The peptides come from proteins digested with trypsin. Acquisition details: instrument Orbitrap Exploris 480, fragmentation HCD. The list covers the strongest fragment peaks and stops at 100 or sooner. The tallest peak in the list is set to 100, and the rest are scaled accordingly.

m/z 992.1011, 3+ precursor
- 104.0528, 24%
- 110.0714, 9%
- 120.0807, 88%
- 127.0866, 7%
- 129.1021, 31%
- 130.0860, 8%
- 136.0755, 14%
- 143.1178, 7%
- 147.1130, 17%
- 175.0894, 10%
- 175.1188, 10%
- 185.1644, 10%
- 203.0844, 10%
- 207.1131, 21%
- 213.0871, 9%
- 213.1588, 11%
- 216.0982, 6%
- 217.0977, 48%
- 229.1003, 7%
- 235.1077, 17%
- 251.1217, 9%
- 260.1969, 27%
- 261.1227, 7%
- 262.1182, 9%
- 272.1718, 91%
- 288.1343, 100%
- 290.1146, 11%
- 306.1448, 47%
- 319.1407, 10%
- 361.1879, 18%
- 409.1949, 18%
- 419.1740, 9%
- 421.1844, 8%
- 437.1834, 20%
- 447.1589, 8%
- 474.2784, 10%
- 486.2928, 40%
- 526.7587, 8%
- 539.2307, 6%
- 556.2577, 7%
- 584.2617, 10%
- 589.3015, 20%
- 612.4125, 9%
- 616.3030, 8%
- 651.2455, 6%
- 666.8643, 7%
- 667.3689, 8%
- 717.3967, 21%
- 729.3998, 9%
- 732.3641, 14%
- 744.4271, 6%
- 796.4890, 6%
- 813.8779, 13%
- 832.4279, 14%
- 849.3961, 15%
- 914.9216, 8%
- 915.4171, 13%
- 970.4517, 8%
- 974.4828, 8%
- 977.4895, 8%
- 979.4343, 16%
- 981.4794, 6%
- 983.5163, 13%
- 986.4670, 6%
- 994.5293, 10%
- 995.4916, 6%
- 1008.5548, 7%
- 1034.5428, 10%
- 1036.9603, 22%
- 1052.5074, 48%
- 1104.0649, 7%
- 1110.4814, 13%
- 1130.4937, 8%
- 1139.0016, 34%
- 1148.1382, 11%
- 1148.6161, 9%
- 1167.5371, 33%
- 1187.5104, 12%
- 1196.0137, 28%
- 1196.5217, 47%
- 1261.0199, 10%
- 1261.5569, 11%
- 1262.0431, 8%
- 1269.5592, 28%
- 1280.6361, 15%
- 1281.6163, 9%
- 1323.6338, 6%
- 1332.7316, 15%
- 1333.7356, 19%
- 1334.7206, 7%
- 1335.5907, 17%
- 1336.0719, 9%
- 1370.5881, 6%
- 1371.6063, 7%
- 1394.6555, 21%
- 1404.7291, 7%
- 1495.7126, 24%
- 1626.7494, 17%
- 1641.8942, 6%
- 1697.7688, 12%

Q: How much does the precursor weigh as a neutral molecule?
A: It is 2973.281 Da, since (m/z − 1.00728) × 3 gives that value.

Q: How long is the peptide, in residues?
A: It contains 26 residues.

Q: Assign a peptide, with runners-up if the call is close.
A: {"FSAMFNGFDEMAMTNLDGYDKCPEIK": "high"}

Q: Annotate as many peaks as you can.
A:
147.1130: y1
260.1969: y2
486.2928: y4
589.3015: y5
717.3967: y6
832.4279: y7
995.4916: y8
1052.5074: y9
526.7587: y9++
1167.5371: y10
1280.6361: y11
1394.6555: y12
1495.7126: y13
1626.7494: y14
813.8779: y14++
1697.7688: y15
849.3961: y15++
914.9216: y16++
979.4343: y17++
1036.9603: y18++
1110.4814: y19++
1139.0016: y20++
1196.0137: y21++
1269.5592: y22++
1370.5881: y24++
235.1077: b2
306.1448: b3
437.1834: b4
584.2617: b5
129.1021: y1-H2O
130.0860: y1-NH3
977.4895: y8-H2O
1130.4937: y20-NH3++
1187.5104: y21-NH3++
1261.0199: y22-NH3++
217.0977: b2-H2O
288.1343: b3-H2O
419.1740: b4-H2O
207.1131: a2
556.2577: a5
175.0894: int(AM-CO)
203.0844: int(AM)
216.0982: int(TN)
262.1182: int(FN)
290.1146: int(SAM)
319.1407: int(FNG)
104.0528: imm M
120.0807: imm F
136.0755: imm Y
915.4171: y16++ M+1
1196.5217: y21++ M+1

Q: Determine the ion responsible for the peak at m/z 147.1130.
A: What appears at m/z 147.1130 is y1, namely the last residue (K), charge 1+.

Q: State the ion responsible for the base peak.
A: Identity of m/z 288.1343: b3-H2O - the first 3 residues (FSA), charge 1+ after loss of water.